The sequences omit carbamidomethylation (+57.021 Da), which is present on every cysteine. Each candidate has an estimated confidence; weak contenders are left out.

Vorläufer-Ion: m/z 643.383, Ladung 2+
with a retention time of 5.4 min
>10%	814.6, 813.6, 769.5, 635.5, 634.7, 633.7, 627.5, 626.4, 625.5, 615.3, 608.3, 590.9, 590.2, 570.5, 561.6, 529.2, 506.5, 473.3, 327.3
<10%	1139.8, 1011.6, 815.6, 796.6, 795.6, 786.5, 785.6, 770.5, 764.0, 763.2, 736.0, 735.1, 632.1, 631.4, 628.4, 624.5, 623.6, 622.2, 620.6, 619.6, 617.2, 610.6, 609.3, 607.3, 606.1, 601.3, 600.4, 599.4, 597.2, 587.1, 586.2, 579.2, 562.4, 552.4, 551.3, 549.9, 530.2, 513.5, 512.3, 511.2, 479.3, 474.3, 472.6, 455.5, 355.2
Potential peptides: {"IKRNSTIPTKQ": "80%"}
Neutral mass: 1284.751 Da
Peak identities:
mz,ion
473.3,y(4)
474.3,y(4) isotope
506.5,b(9)^2+
512.3,b(4)
570.5,b(10)^2+
586.2,y(5)
587.1,y(10)^2+
599.4,b(5)
634.7,p-H2O^2+
785.6,a(7)
795.6,b(7)-H2O
796.6,b(7)-NH3
813.6,b(7)
814.6,b(7) isotope
1011.6,b(9)
1139.8,b(10)

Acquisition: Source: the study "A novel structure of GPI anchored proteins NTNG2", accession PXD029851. Organism(s): Homo sapiens. The study examines which ethanolamine-phosphate on the GPI glycan (on the second or third mannose) bridges the GPI-anchored protein NTNG2. HA-tagged NTNG2 expressed in Expi293F cells was released by PI-PLC, purified, and its C-terminal GPI-linked peptide was characterised by LC-MS/MS. A single run is deposited. Sample details: strain: Expi293F; material: purified protein from PI-PLC-released cell supernatant; genotype: transient expression of HA-NTNG2; extract: HA affinity purification, in-gel chymotrypsin digest. The sample was digested using chymotrypsin. The spectra were recorded on LTQ Orbitrap Velos. Fragments were measured at unit resolution, so match them within 0.5 m/z.